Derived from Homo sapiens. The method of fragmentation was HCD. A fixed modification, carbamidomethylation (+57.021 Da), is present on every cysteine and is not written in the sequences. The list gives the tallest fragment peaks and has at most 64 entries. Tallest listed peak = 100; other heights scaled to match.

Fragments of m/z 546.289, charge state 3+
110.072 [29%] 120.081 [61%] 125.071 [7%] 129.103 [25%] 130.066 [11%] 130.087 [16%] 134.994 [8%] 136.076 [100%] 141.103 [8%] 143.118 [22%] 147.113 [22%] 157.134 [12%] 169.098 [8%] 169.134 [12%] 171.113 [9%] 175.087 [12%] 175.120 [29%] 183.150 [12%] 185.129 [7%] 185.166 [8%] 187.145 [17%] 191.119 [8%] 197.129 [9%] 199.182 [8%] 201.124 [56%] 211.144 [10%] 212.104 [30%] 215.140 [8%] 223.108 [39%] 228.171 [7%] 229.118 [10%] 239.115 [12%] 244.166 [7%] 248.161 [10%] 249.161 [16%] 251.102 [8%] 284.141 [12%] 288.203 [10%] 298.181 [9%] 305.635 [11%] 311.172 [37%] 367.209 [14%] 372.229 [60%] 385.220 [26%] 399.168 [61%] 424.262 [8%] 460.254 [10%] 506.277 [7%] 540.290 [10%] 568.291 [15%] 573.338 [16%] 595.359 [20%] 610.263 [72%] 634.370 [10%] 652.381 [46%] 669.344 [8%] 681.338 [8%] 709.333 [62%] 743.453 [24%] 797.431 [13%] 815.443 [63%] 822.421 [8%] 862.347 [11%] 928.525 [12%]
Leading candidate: PWDPNVLYGPLHTK
Est. probability: 0.99
Chemical formula: C78H113N19O20
Explained intensity: 56%
Cleavages seen: 10 of 13
Source protein: Alpha-aminoadipic semialdehyde dehydrogenase (ALDH7A1, P49419)
Protein positions: 362-375
Measured neutral mass: 1635.845 Da
Fragment assignments:
  110.072 imm H
  129.103 y1-18
  130.087 y1-17
  136.076 imm Y
  147.113 y1
  183.150 int PL-28
  211.144 int PL
  212.104 int PN
  239.115 int HT
  248.161 y2
  284.141 b2
  298.181 y5^2+
  311.172 int PNV
  367.209 y3-18
  385.220 y3
  399.168 b3
  540.290 precursor-18^3+
  595.359 y5
  610.263 b5
  634.370 y6-18
  652.381 y6
  681.338 a6
  709.333 b6
  797.431 y7-18
  815.443 y7
  822.421 b7
  928.525 y8